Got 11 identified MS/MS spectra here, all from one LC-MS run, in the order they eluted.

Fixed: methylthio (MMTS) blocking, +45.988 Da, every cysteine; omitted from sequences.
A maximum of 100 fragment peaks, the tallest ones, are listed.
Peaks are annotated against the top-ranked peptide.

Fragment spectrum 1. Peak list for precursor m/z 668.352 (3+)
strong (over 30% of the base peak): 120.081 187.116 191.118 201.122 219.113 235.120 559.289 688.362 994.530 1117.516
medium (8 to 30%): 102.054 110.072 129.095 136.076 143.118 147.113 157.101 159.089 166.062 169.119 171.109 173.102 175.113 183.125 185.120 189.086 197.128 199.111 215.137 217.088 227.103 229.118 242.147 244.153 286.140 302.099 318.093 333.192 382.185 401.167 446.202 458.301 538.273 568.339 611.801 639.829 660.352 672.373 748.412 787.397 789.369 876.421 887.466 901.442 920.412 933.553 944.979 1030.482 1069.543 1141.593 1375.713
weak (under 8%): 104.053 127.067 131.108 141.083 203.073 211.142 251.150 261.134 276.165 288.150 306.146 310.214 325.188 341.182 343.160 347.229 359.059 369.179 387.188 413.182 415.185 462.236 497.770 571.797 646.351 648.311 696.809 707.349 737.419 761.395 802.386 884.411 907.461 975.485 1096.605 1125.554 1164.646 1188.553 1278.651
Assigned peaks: 147.113 = y1 | 347.229 = y3 | 994.530 = y9 | 497.770 = y9 2+ | 1141.593 = y10 | 1278.651 = y11 | 639.829 = y11 2+ | 1375.713 = y12 | 688.362 = y12 2+ | 887.466 = y16 2+ | 944.979 = y17 2+ | 229.118 = b2 | 286.140 = b3 | 415.185 = b4 | 215.137 = y4-NH3 2+ | 201.122 = a2 | 387.188 = a4 | 302.099 = int(DGE) | 310.214 = int(VIP) | 382.185 = int(PHF) | 401.167 = int(DGEV) | 648.311 = int(PANHEV) | 102.054 = E immonium | 110.072 = H immonium | 120.081 = F immonium
Likeliest peptide: LDGEVIPHFPANHEVLSK via the M+1 peak
Conf.: secure, 99%
Next best: none found
Elemental formula: C91H140N24O27
Protein match: Adenylosuccinate synthetase isozyme 2 (ADSS2, Q5ZJL5)
Location: 375-392

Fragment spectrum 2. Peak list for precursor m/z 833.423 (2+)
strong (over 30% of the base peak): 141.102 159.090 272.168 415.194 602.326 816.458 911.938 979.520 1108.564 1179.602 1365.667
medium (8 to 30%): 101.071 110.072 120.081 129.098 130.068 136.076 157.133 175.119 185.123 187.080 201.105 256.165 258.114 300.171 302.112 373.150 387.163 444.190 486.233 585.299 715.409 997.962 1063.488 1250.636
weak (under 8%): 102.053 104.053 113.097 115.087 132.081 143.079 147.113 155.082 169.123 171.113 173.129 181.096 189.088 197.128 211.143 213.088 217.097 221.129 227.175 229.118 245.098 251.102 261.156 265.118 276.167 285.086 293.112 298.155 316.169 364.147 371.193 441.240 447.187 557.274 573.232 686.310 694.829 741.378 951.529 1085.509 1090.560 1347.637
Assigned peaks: 175.119 = y1 | 276.167 = y2 | 602.326 = y5 | 715.409 = y6 | 816.458 = y7 | 979.520 = y8 | 1108.564 = y9 | 1179.602 = y10 | 1250.636 = y11 | 1365.667 = y12 | 300.171 = b2 | 415.194 = b3 | 486.233 = b4 | 557.274 = b5 | 686.310 = b6 | 585.299 = y5-NH3 | 1090.560 = y9-H2O | 211.143 = int(IP) | 265.118 = int(YT) | 293.112 = int(EY) | 302.112 = int(WD) | 373.150 = int(WDA) | 444.190 = int(WDAA) | 101.071 = Q immonium | 136.076 = Y immonium | 159.090 = W immonium
Likeliest peptide: IWDAAEYTIPTQTR via the M+1 peak
Conf.: secure, 99%
Next best: none found
Elemental formula: C75H113N19O24
Protein match: P2X purinoceptor (P2RX7, A0A8V1A1T0)
Location: 88-101

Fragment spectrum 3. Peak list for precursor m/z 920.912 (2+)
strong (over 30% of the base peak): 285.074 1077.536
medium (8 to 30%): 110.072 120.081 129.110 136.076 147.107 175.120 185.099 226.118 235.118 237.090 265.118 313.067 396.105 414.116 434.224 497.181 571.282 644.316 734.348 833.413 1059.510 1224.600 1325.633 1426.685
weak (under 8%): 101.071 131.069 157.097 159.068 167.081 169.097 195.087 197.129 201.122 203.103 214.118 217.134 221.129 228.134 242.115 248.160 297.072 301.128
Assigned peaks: 248.160 = y2 | 434.224 = y4 | 571.282 = y5 | 734.348 = y6 | 833.413 = y7 | 1077.536 = y9 | 1224.600 = y10 | 1426.685 = y12 | 313.067 = b2 | 414.116 = b3 | 396.105 = b3-H2O | 285.074 = a2 | 195.087 = int(HG) | 203.103 = int(TT) | 265.118 = int(YT) | 301.128 = int(YH) | 644.316 = int(PFVYH) | 110.072 = H immonium | 120.081 = F immonium | 136.076 = Y immonium
Likeliest peptide: CYTTTFPFVYHGETK via the M+1 peak
Conf.: secure, 99%
Next best: none found
Elemental formula: C85H118N18O24S2
Protein match: Joining chain of multimeric IgA and IgM (JCHAIN, E1BY93)
Location: 130-144

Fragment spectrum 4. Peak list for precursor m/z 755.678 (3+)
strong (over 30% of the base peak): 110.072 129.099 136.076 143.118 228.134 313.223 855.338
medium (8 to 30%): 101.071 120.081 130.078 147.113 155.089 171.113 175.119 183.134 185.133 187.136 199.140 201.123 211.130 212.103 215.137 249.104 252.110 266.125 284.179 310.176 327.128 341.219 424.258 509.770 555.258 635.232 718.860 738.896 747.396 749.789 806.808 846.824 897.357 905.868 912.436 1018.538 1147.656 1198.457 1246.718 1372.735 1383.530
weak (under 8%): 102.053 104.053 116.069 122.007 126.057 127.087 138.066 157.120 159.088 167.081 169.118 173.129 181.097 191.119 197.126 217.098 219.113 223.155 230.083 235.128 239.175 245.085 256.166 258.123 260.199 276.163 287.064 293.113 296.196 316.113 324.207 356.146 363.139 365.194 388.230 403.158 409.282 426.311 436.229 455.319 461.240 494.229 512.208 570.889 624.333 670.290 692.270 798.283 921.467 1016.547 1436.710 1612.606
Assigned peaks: 147.113 = y1 | 310.176 = y2 | 555.258 = y4 | 670.290 = y5 | 1198.457 = y9 | 1383.530 = y11 | 692.270 = y11 2+ | 749.789 = y12 2+ | 1612.606 = y13 | 806.808 = y13 2+ | 855.338 = y14 2+ | 905.868 = y15 2+ | 171.113 = b2 | 228.134 = b3 | 341.219 = b4 | 327.128 = y5-NH3 2+ | 846.824 = y14-NH3 2+ | 897.357 = y15-NH3 2+ | 921.467 = b10-NH3 | 143.118 = a2 | 313.223 = a4 | 197.126 = int(LT-H2O) | 212.103 = int(PN) | 215.137 = int(LT) | 287.064 = int(CH) | 512.208 = int(PNDGQ) | 101.071 = Q immonium | 102.053 = E immonium | 104.053 = M immonium | 110.072 = H immonium | 136.076 = Y immonium
Likeliest peptide: LGGILTPNDGQCHLEDNMYK via the M+1 peak
Conf.: secure, 99%
Next best: none found
Elemental formula: C95H150N26O32S3

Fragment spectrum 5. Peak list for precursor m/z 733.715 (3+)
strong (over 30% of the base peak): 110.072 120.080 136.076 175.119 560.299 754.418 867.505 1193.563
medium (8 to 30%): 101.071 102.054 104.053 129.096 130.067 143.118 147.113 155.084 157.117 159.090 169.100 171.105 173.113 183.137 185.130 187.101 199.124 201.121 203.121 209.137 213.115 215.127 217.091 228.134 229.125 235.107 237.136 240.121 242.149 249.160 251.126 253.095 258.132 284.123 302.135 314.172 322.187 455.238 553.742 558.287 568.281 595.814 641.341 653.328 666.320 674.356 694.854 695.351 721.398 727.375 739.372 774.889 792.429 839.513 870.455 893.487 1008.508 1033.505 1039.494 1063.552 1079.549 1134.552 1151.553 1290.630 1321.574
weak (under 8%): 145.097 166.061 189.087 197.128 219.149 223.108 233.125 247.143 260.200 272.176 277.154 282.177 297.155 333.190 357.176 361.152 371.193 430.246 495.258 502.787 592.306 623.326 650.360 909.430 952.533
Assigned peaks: 175.119 = y1 | 333.190 = y3 | 650.360 = y6 | 721.398 = y7 | 792.429 = y8 | 893.487 = y9 | 1008.508 = y10 | 1079.549 = y11 | 666.320 = y13 2+ | 641.341 = b7 | 754.418 = b8 | 867.505 = b9 | 502.787 = b10 2+ | 560.299 = b11 2+ | 595.814 = b12 2+ | 653.328 = b13 2+ | 739.372 = b15 2+ | 774.889 = b16 2+ | 623.326 = b7-H2O | 694.854 = b14-H2O 2+ | 695.351 = b14-NH3 2+ | 839.513 = a9 | 727.375 = precursor-H2O 3+ | 357.176 = int(PSAT) | 110.072 = H immonium | 120.080 = F immonium
Likeliest peptide: RAGPSATLLHDADTAAAFVSAR via the M+1 peak
Conf.: secure, 99%
Next best: none found
Elemental formula: C94H152N30O31
Protein match: protein disulfide-isomerase (PDIA2, A0A1D5PKM6)
Location: 163-184

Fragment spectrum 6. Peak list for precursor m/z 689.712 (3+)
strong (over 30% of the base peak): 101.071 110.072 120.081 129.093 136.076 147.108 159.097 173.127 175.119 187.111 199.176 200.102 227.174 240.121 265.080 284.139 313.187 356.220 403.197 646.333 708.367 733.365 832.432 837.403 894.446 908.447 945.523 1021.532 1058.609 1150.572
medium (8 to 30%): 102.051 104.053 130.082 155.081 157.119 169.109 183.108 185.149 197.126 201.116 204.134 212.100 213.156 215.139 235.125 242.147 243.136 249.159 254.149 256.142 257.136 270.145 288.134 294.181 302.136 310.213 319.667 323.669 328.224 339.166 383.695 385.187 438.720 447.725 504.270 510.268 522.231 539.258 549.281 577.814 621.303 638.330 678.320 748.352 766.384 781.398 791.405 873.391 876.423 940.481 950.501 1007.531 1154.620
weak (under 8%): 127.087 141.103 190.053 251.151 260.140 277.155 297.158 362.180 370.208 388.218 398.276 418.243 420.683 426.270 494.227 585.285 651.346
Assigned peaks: 175.119 = y1 | 418.243 = y4 | 549.281 = y5 | 646.333 = y6 | 323.669 = y6 2+ | 733.365 = y7 | 832.432 = y8 | 945.523 = y9 | 1058.609 = y10 | 539.258 = b5 | 638.330 = b6 | 766.384 = b7 | 894.446 = b8 | 1007.531 = b9 | 522.231 = b5-NH3 | 621.303 = b6-NH3 | 876.423 = b8-H2O | 101.071 = a1 | 370.208 = int(QQI) | 104.053 = M immonium
Likeliest peptide: QQGPQVQQIILVSPMGVSR via the M+2 peak
Conf.: secure, 99%
Next best: none found
Elemental formula: C89H153N27O27S

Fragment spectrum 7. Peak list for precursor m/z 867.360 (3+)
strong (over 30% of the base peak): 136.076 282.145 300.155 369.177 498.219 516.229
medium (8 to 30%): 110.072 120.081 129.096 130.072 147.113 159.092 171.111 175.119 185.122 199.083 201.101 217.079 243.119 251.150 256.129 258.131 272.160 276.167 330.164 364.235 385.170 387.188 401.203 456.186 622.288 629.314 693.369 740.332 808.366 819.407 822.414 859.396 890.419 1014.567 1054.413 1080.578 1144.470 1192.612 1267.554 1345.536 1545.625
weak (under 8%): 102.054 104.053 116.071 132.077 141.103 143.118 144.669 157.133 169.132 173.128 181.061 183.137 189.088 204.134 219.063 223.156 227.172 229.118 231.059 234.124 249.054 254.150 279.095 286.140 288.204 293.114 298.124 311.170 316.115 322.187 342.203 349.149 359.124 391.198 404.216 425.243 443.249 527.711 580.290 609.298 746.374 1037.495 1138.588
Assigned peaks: 147.113 = y1 | 404.216 = y3 | 622.288 = y5 | 808.366 = y6 | 1054.413 = y8 | 527.711 = y8 2+ | 580.290 = b4 | 693.369 = b5 | 822.414 = b6 | 1037.495 = b8 | 1267.554 = b10 | 1545.625 = b12 | 387.188 = y3-NH3 | 330.164 = int(LES) | 102.054 = E immonium | 104.053 = M immonium | 120.081 = F immonium | 136.076 = Y immonium | 159.092 = W immonium
Likeliest peptide: FREFLESQDDYDPCWSMQEK via the M+1 peak
Conf.: secure, 99%
Next best: none found
Elemental formula: C113H159N27O38S3

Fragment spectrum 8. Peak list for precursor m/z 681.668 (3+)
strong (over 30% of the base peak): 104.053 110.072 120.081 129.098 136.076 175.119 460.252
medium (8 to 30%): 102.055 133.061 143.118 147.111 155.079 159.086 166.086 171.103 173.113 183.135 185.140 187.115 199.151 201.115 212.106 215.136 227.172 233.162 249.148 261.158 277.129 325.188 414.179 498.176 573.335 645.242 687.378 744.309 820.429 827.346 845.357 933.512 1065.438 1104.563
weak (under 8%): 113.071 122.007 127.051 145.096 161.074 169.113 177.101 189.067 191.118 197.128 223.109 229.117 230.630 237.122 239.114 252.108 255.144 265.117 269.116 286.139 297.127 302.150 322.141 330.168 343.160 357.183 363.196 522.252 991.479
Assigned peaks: 175.119 = y1 | 363.196 = y3 | 460.252 = y4 | 230.630 = y4 2+ | 573.335 = y5 | 687.378 = y6 | 820.429 = b7 | 933.512 = b8 | 286.139 = int(IGD) | 325.188 = int(PNI) | 343.160 = int(GIGD) | 120.081 = F immonium | 136.076 = Y immonium
Likeliest peptide: KYPNIFGIGDCTNLPTSR via the M+1 peak
Conf.: probable, 90%
Next best: none found
Elemental formula: C89H140N24O27S2
Protein match: Sulfide:quinone oxidoreductase, mitochondrial (SQOR, A0A8V0YSC1)
Location: 332-349

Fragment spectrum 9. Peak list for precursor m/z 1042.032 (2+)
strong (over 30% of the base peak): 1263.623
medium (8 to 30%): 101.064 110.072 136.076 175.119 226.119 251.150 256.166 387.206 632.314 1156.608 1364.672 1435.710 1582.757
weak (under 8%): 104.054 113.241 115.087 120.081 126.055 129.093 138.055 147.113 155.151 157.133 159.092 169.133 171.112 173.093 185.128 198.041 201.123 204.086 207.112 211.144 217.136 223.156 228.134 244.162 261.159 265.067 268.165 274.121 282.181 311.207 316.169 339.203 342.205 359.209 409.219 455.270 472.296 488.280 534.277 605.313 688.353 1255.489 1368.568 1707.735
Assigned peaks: 175.119 = y1 | 488.280 = y4 | 1263.623 = y11 | 632.314 = y11 2+ | 1364.672 = y12 | 1435.710 = y13 | 1582.757 = y14 | 185.128 = b2 | 256.166 = b3 | 387.206 = b4 | 157.133 = a2 | 359.209 = a4 | 173.093 = int(AT) | 261.159 = int(LF) | 274.121 = int(AAM) | 316.169 = int(AML) | 104.054 = M immonium | 120.081 = F immonium | 136.076 = Y immonium
Likeliest peptide: IAAMLFATPPTSTYEEALR via the M+1 peak
Conf.: secure, 99%
Next best: none found
Elemental formula: C94H148N22O29S
Protein match: Regulator of microtubule dynamics protein 1 (RMDN1, A0A8V0YK88)
Location: 225-243

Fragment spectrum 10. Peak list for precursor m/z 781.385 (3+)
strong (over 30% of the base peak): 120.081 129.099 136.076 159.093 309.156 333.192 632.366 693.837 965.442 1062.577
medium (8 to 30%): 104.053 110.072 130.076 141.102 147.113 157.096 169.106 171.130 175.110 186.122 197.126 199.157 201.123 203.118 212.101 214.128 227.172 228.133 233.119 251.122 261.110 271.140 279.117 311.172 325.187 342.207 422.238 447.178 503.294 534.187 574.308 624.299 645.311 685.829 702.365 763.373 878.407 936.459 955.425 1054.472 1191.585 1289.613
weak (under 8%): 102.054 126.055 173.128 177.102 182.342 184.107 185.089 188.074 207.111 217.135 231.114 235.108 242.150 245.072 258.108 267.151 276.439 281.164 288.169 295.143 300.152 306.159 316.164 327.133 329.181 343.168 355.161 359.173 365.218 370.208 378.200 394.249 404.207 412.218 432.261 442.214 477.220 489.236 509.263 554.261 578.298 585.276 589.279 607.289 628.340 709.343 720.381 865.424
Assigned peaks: 147.113 = y1 | 333.192 = y2 | 432.261 = y3 | 503.294 = y4 | 763.373 = y6 | 878.407 = y7 | 965.442 = y8 | 1289.613 = y11 | 645.311 = y11 2+ | 693.837 = y12 2+ | 279.117 = b2 | 607.289 = b5 | 720.381 = b6 | 316.164 = y2-NH3 | 261.110 = b2-H2O | 589.279 = b5-H2O | 702.365 = b6-H2O | 865.424 = b7-H2O | 936.459 = b8-H2O | 251.122 = a2 | 173.128 = int(IS-CO) | 184.107 = int(PN-CO) | 201.123 = int(IS) | 207.111 = int(YA-CO) | 212.101 = int(PN) | 228.133 = int(VQ) | 231.114 = int(MV) | 235.108 = int(YA) | 309.156 = int(PPN) | 311.172 = int(VQT-H2O) | 325.187 = int(PNI) | 329.181 = int(VQT) | 359.173 = int(MVQ) | 378.200 = int(TIY) | 412.218 = int(PNIS) | 422.238 = int(PPNI) | 624.299 = int(PPNISD) | 102.054 = E immonium | 104.053 = M immonium | 120.081 = F immonium | 136.076 = Y immonium | 159.093 = W immonium
Likeliest peptide: FMVQTIYAPPNISDMEAVWK via the M+2 peak
Conf.: secure, 99%
Next best: none found
Elemental formula: C108H162N24O30S2

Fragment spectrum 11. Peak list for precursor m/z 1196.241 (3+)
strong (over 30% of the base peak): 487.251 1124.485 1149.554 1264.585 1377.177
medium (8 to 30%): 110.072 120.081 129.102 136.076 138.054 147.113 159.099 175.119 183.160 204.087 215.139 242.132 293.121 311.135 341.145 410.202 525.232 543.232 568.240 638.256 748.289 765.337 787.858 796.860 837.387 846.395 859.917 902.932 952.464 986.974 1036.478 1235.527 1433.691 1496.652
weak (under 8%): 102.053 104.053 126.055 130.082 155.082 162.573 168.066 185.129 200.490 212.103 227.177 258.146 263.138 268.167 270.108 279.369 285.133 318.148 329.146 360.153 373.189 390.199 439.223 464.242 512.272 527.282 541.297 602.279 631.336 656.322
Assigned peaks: 147.113 = y1 | 390.199 = y3 | 487.251 = y4 | 602.279 = y5 | 765.337 = y6 | 1124.485 = y9 | 1496.652 = y12 | 568.240 = b4 | 1036.478 = b9 | 1149.554 = b10 | 1264.585 = b11 | 796.860 = b15 2+ | 846.395 = b16 2+ | 902.932 = b17 2+ | 952.464 = b18 2+ | 129.102 = y1-H2O | 258.146 = y2-H2O | 1235.527 = y10-NH3 | 787.858 = b15-H2O 2+ | 837.387 = b16-H2O 2+ | 986.974 = b19-H2O 2+ | 155.082 = int(PG) | 212.103 = int(PN) | 227.177 = int(II) | 270.108 = int(DPG) | 318.148 = int(SVM) | 329.146 = int(PGSS) | 341.145 = int(PNE) | 360.153 = int(PFD) | 373.189 = int(MLQ) | 541.297 = int(PGSSVI) | 102.053 = E immonium | 104.053 = M immonium | 120.081 = F immonium | 136.076 = Y immonium
Likeliest peptide: YCVRPNSGIIDPGSSVIVSVMLQPFDYDPNEK via the M+1 peak
Conf.: probable, 90%
Next best: none found
Elemental formula: C158H245N39O50S3

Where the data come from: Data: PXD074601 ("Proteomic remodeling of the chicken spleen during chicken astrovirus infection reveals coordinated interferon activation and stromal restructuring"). The sample was prepared from Gallus gallus. Sample details: strain: specific-pathogen-free White Leghorn; material: spleen; time: 4 days post-infection. Proteins were digested with trypsin. Measured on Q Exactive.